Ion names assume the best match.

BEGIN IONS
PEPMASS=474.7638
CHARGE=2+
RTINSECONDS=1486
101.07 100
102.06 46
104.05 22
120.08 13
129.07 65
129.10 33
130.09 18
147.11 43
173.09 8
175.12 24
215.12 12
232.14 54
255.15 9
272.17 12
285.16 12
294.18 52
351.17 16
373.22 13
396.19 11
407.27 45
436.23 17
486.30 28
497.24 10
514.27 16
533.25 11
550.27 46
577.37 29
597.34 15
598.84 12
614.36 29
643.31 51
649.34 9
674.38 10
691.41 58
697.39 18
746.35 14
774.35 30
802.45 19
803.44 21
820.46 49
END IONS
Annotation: y1 +K (147.11); y2 +F (294.18); y3 +L (407.27); y5 +GI (577.37); y6 +N (691.41); y7 +E (820.46); b2 +GA (129.07); y1-18 (129.10); y1-17 (130.09); y7-18 (802.45); y7-17 (803.44); a2 (101.07); internal NGI (285.16); immonium E (102.06); immonium F (120.08)
Peptide candidates:
1. GAENGILFK | 99%
PTMs: none
Theoretical neutral mass: 947.5076 Da
Explained intensity: 55%
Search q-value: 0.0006
Precursor neutral mass: 947.513 Da

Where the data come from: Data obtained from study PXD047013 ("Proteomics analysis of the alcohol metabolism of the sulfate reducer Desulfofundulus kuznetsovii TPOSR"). The sample originates from Desulfofundulus sp. TPOSR. The sample: strain: TPOSR (DSM 110707); genome: GCF_011393055.1; material: cells; treatment: lactate (20 mM) as electron donor; time: mid-exponential phase. Proteins were digested with trypsin. Mass spectrometer Orbitrap Exploris 480, fragmentation HCD.